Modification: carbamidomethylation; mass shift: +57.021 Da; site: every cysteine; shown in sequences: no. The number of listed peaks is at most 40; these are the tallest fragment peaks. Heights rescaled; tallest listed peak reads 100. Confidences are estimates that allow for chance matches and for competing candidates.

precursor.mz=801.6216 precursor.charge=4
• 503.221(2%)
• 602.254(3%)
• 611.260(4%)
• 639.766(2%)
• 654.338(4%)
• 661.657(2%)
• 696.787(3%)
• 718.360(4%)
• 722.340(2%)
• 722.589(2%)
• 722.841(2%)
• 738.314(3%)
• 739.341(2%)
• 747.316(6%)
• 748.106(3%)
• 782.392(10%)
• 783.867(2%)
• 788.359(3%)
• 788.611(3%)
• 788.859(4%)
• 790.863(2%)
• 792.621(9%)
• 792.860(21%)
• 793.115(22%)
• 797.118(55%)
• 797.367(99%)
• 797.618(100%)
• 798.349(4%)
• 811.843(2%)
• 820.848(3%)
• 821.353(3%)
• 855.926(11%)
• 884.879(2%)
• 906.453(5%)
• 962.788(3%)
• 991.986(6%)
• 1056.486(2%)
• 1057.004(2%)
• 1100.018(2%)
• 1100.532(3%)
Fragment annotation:
503.221: b(9)^2
602.254: b(11)-H2O^2
611.260: b(11)^2
639.766: b(12)^2
654.338: y(11)^2
661.657: y(17)^3
696.787: b(13)^2
718.360: y(12)^2
722.340: y(6)-NH3
738.314: b(14)-H2O^2
747.316: b(14)^2
782.392: y(13)^2
797.118: precursor-H2O^4
797.367: precursor-NH3^4
797.618: precursor-NH3^4 M+1
811.843: b(15)-H2O^2
820.848: b(15)^2
821.353: b(15)^2 M+1
855.926: y(14)^2
884.879: b(16)^2
906.453: y(15)^2
962.788: y(25)^3
991.986: y(17)^2
1100.018: y(19)^2
ID: ESTPHHTSQSEGNTFQQSQQPKPHLCGR (fairly confident, 90%)
Monoisotopic mass: 3202.4599 Da; Error: -0.8 ppm; Explained intensity: 80%; Bonds covered: 9 of 27; Precursor neutral mass: 3202.457 Da

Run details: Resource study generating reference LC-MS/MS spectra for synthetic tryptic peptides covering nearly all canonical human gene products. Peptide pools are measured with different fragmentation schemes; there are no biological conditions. Experimental condition: run type: standard. Fragmentation method: HCD. The sample consists of synthetic peptides.